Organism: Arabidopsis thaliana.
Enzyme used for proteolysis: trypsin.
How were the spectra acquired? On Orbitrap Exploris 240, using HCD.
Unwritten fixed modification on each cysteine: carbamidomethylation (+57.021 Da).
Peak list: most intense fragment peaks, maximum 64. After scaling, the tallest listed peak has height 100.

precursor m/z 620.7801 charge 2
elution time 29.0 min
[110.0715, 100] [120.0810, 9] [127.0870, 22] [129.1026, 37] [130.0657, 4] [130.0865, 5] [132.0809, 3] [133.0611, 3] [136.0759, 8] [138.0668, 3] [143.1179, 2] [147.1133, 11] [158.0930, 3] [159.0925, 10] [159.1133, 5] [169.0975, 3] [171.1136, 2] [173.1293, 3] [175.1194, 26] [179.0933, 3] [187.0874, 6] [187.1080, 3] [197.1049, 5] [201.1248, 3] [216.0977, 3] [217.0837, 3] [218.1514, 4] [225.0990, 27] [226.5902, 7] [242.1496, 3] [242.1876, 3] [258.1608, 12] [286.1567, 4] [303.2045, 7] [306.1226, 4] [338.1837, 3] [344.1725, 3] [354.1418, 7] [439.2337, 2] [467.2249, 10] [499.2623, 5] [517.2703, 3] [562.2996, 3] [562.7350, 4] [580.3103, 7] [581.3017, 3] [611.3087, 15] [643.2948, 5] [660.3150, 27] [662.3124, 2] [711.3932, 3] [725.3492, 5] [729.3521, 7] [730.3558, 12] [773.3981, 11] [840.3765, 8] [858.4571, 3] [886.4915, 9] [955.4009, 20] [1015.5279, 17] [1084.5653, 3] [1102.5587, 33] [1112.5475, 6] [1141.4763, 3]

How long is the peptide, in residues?
Its length is 11 residues.

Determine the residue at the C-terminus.
Residue: lysine (K).

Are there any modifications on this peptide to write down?
Modifications to report: none.

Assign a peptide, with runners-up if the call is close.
{"VWDDGSYDGVK": "near certain"}

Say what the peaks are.
y1-H2O 129.1026, y1-NH3 130.0865, immonium Y 136.0759, y1 147.1133, immonium W 159.0925, a2 258.1608, b2 286.1567, y3 303.2045, y10-NH3++ 562.7350, y5 581.3017, y7 725.3492, y8 840.3765, y9 955.4009, y10 1141.4763
Probably mixed in: HSELIPCLDR, 2+, precursor 620.31. Ions: y1 175.1194, b2 225.0990, b3 354.1418, b4 467.2249, b5 580.3103, y5 660.3150, y6 773.3981, y8 1015.5279, y9 1102.5587